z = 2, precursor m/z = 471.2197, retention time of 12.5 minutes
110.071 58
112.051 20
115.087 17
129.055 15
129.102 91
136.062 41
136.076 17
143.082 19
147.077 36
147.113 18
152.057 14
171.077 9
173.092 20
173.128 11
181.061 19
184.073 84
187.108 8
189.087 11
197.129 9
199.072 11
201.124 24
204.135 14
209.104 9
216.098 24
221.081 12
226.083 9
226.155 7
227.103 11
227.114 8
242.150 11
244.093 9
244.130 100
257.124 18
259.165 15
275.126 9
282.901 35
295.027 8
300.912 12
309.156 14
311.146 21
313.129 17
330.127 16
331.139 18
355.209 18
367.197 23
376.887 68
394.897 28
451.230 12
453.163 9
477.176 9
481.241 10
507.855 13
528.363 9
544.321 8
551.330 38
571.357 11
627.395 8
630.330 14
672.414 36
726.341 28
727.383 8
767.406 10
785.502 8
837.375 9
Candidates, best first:
1. SQGSTNYGK [high]
Molecular formula: C38H60N12O16
Calculated mass: 940.4250 Da
Mass error: -0.2 ppm
Explained intensity: 19%
Bonds covered: 5 of 8
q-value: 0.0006
Protein's organism: Homo sapiens
Precursor neutral mass: 940.425 Da
Order not fixed by the main ion series: S1-Q2, G3-T5
Identified fragments: 147.113 y1 +K, 204.135 y2 +G, 367.197 y3 +Y, 481.241 y4 +N, 726.341 y7 +GST, 216.098 b2 +SQ, 129.102 y1-H2O, 187.108 y2-NH3, 837.375 y8-NH3, 199.072 b2-NH3, 136.076 imm(Y)

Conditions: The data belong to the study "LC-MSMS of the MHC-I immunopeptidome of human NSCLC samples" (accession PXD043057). Sampled organism(s): Homo sapiens. Sample details: material: lung tumor tissue; clinical group: non-small cell lung carcinoma; extract: MHC class I immunoprecipitation (W6/32), eluted peptides. The peptides went into the measurement without being digested by a protease. Instrument = orbitrap.